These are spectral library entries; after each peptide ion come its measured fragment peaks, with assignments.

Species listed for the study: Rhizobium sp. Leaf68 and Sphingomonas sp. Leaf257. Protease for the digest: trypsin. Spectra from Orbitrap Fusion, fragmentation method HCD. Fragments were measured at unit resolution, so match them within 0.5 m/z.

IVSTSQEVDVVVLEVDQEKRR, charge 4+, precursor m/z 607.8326
116.1	3
129.0	2
143.1	3
161.1	4
171.1	8
175.1	8 (y1)
185.2	35 (a2)
186.2	3
187.1	6
189.1	7
199.1	5
201.1	2
213.2	18 (b2)
214.2	2
215.1	6
216.1	6
258.1	5
299.4	3
300.2	3 (b3)
314.2	4
328.2	2
345.1	5
350.0	3
358.8	18 (y5++)
373.3	5
383.3	4
399.4	3
413.4	2
416.4	3
422.8	2
424.9	2
457.1	3
459.3	2 (y3)
465.9	15 (y7++)
470.2	3
471.3	4
480.3	3
488.3	2 (b5)
498.2	2
515.3	3
521.4	5
530.4	30
531.3	3
533.3	4
542.3	3
578.2	4
580.2	2
587.1	68 (y9++)
592.3	3
598.4	5
599.3	3
614.3	2
616.3	3 (b6)
627.6	4
628.4	4
632.4	3
636.3	59 (y10++)
637.0	51
642.0	10
655.4	5
656.4	2
670.8	3
671.6	2
677.2	6
678.2	2
686.1	78 (y11++)
687.0	13
698.5	2
699.5	2
704.5	3
709.3	3
710.4	2
716.5	10 (y5)
717.4	3 (y5 13C)
721.8	3
727.5	5
728.4	3
735.6	32 (y12++)
736.5	9
745.4	11 (b7)
746.4	5 (b7 13C)
747.3	2
753.3	2
784.6	6
793.2	100 (y13++)
794.0	17
798.5	2
842.8	38 (y14++)
843.6	9
898.2	6
907.2	36 (y15++)
908.1	6
959.5	6 (b9)
960.4	4 (b9 13C)
962.7	8
971.2	7
1005.8	2
1014.8	15 (y17++)
1015.7	4
1058.5	3 (b10)
Estimated confidence: near certain

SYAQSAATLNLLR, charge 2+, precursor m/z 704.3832
120.1	20
136.1	43 (immonium Y)
159.0	7
171.2	5
175.1	22 (y1)
183.1	11
185.1	6
187.1	7
191.0	8
198.0	7
199.1	7
200.0	23
212.2	5
213.1	7
219.1	5
223.1	91 (a2)
224.1	6
235.1	11
246.2	6
251.2	72 (b2)
252.2	10
270.1	9
287.0	13
288.1	8
304.0	7
313.1	8
320.1	6
322.1	30 (b3)
339.1	16
340.1	6
341.1	9
346.0	6
363.2	15
374.2	6
375.1	7
384.3	7 (y3-NH3)
390.3	5
391.2	9
401.3	11 (y3)
407.1	9
430.4	13
442.1	7
449.0	6
461.2	5
462.2	5
471.1	10
476.6	6
478.2	6
484.3	7
499.2	6
515.3	13 (y4)
526.1	15
532.8	6
535.0	26 (y10-H2O++)
537.1	7
561.9	9
562.8	9
563.8	5
568.7	5
570.6	5
572.0	8
575.2	7
577.5	6
582.3	6
593.4	10
602.0	6
611.5	16 (y5-NH3)
628.4	35 (y5)
629.3	5 (y5 13C)
642.5	8
644.4	6
649.0	7
650.4	6
658.3	7
664.4	7
667.8	7
686.7	7
729.5	58 (y6)
730.5	7 (y6 13C)
733.1	6
740.4	11
742.5	6
763.0	6
772.1	6
783.6	14 (y7-NH3)
800.6	96 (y7)
801.5	27 (y7 13C)
812.3	7
836.4	8
862.1	6
868.5	16
871.6	82 (y8)
872.5	13 (y8 13C)
940.7	8
958.6	100 (y9)
959.6	30 (y9 13C)
961.5	5
1069.6	9 (y10-NH3)
1086.6	19 (y10)
1087.6	9 (y10 13C)
Estimated confidence: near certain

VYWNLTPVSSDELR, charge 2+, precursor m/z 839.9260
115.1	4
120.1	7
130.0	7
132.0	5
136.1	14 (immonium Y)
147.1	8
159.1	28 (immonium W)
207.0	4
218.2	6
226.1	11
227.1	7
228.1	8
235.2	13 (a2)
236.0	5
263.2	11 (b2)
266.2	7
284.1	10
288.2	10 (y2)
300.1	4
301.1	12
324.1	4
327.1	4
341.0	6
348.1	6
350.1	5
365.0	4
369.2	6
377.1	8
414.3	6
424.2	4
451.9	9 (y8++)
464.2	9
470.2	8
480.2	8
497.1	4
515.2	6
525.5	5
553.3	5
563.3	9 (b4)
566.2	4
567.3	8
570.5	5
571.4	7
577.2	6
579.7	6
583.4	4
588.6	9
592.1	5
597.9	5
611.9	24
612.9	4
648.3	6 (a5)
649.4	5
660.4	9
667.4	4
671.5	10
676.3	16 (b5)
682.6	4
686.5	4
689.3	9 (y6-NH3)
691.4	7
697.4	5
700.6	11
706.5	7
712.3	4
714.3	5
729.5	7
741.3	4
747.4	6
751.2	5
757.3	4
763.2	4
767.3	4
782.5	4
805.0	7
811.3	8
815.2	6
822.6	4
881.4	15
884.5	10 (y8-H2O)
885.6	13
902.5	100 (y8)
903.5	29 (y8 13C)
923.1	6
934.5	8
946.3	8
947.7	4
959.3	4
960.4	6
972.1	6
987.9	4
994.1	7
998.6	6
1003.5	64 (y9)
1004.5	17 (y9 13C)
1053.6	11
1058.0	10
1067.1	16
1067.9	4
1116.5	5 (y10)
Estimated confidence: near certain

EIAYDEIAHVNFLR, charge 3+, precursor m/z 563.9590
110.3	3 (immonium H)
120.1	3 (immonium F)
129.1	11
130.1	2
136.1	65 (immonium Y)
137.0	4
147.1	15
169.1	3
170.1	3
175.1	10 (y1)
185.1	2
191.1	5
197.1	35
198.1	3
207.1	25
208.2	3
209.2	6
215.1	53 (a2)
216.1	6
217.1	4
225.1	8 (b2-H2O)
233.1	2
235.1	11
237.1	2
243.1	11 (b2)
245.1	19
251.1	4
268.2	2
279.1	11
280.0	2
288.2	4 (y2)
296.2	7 (b3-H2O)
314.2	2 (b3)
322.2	2
350.1	12
351.1	3
358.1	9
359.1	2
393.4	37 (y6++)
408.2	11
409.2	3
417.2	3
418.2	2
420.3	2
429.0	35 (y7++)
430.1	2
431.2	2
433.3	2
434.2	2
435.3	6 (y3)
451.1	4
459.5	3
475.3	2
479.2	10
480.3	2
485.5	24 (y8++)
493.3	2
521.2	3
529.3	3
530.3	3
531.3	3
532.4	3
538.3	2
540.8	13 (y9-H2O++)
541.4	11
549.5	42 (y4)
550.3	17
551.1	3
566.2	4
567.4	3
579.2	2
592.4	3 (b5)
598.7	6
599.5	2
607.6	100 (y10++)
612.5	4
635.5	2
637.3	2
648.5	35 (y5)
649.4	11 (y5 13C)
665.3	3
680.1	3
688.8	20 (y11++)
689.5	27
716.0	3
724.6	47 (y12++)
725.4	8
729.4	3
768.4	2
785.5	40 (y6)
786.5	16 (y6 13C)
787.5	3
800.4	3
856.5	47 (y7)
857.5	21 (y7 13C)
858.5	3
899.4	2
969.5	8 (y8)
970.6	5 (y8 13C)
1098.6	2 (y9)
Estimated confidence: near certain

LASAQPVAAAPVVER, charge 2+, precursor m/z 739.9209
129.1	2
131.0	5
141.0	2
157.1	6
158.1	2
159.0	16
160.0	1
169.1	6
175.0	4 (y1)
176.1	4
183.1	2
185.1	12 (b2)
197.1	7
200.2	7
211.2	2
212.1	4
214.2	2
227.2	2
230.1	2
240.1	1
242.2	3
247.2	2
254.2	10 (b3-H2O)
268.2	5
269.1	6
272.2	13 (b3)
273.1	2
280.2	2
287.2	16 (y2-NH3)
288.1	3
296.2	3
297.2	5
304.2	2
313.2	7
314.1	1
315.2	3 (a4)
325.2	18 (b4-H2O)
326.2	4
339.2	3
340.2	3
341.2	2
342.2	4
343.2	10 (b4)
344.2	2
351.2	2
355.2	2
358.2	11
359.1	2
360.2	11
361.2	2
365.2	7
366.2	2
368.2	2
372.2	2
379.2	6
382.3	5
383.3	3
384.3	2
386.2	1
400.3	6
401.2	1
403.3	2
408.2	2
410.3	4
411.3	1
425.3	3
426.3	7
435.4	2
436.2	5
437.2	2
443.3	6 (a5)
444.3	1
450.3	3
453.3	9 (b5-H2O)
454.3	6
471.3	16 (b5)
472.3	4 (b5 13C)
505.1	16 (y10++)
521.3	2
539.3	1
560.0	19 (y11-H2O++)
560.9	3
568.5	2
582.4	2 (y5-NH3)
599.4	19 (y5)
600.3	7 (y5 13C)
667.4	2
670.4	16 (y6)
671.4	8 (y6 13C)
742.4	10
812.5	22 (y8)
813.5	14 (y8 13C)
911.6	7 (y9)
912.5	6
1008.7	100 (y10)
1009.6	80 (y10 13C)
1010.6	16
1119.7	2
1136.7	2
1137.7	2
Estimated confidence: near certain

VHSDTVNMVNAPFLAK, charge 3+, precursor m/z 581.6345
120.1	25 (immonium F)
129.1	19 (y1-H2O)
130.2	7
158.0	7
169.1	8
175.1	9
185.1	11
213.1	11
214.1	10
217.2	7
218.2	11 (y2)
237.1	17 (b2)
244.2	7
245.1	13
246.2	7
288.1	7
303.9	12
324.0	9
331.3	10 (y3)
334.6	11
342.1	11
358.2	11
368.3	8
377.1	11
383.3	13
400.2	9
401.2	7
420.1	8
429.3	12
430.2	8
446.4	8
454.8	12
455.4	14
456.4	6
459.4	7
478.3	11 (y4)
484.4	7
490.6	13
498.1	7
513.3	8
522.4	13
526.5	13
529.4	10
530.3	10
531.3	14
538.1	7
540.2	26 (b5)
542.4	7
543.4	9
546.5	9
551.3	7
554.2	7
567.7	11
570.3	20
574.5	27
575.4	67 (y5)
576.3	36
577.2	10
593.5	13
599.6	12
609.4	8
612.4	7
613.6	8
614.4	7
621.3	11 (b6-H2O)
639.3	24 (b6)
640.3	8 (b6 13C)
646.4	27 (y6)
647.4	10 (y6 13C)
668.4	11
669.4	17
700.5	12
719.6	6
735.5	13
736.4	9
742.1	13
743.4	11 (y7-NH3)
745.5	9
751.2	15
753.4	63 (b7)
754.3	31 (b7 13C)
760.5	100 (y7)
761.5	29 (y7 13C)
779.5	20
780.4	10
786.6	7
799.4	8
816.4	8
859.5	22 (y8)
860.5	8 (y8 13C)
867.5	7
884.5	28 (b8)
885.4	24
892.4	13
893.4	7
898.6	18
899.5	11
945.5	10
948.2	11
997.6	9
Estimated confidence: near certain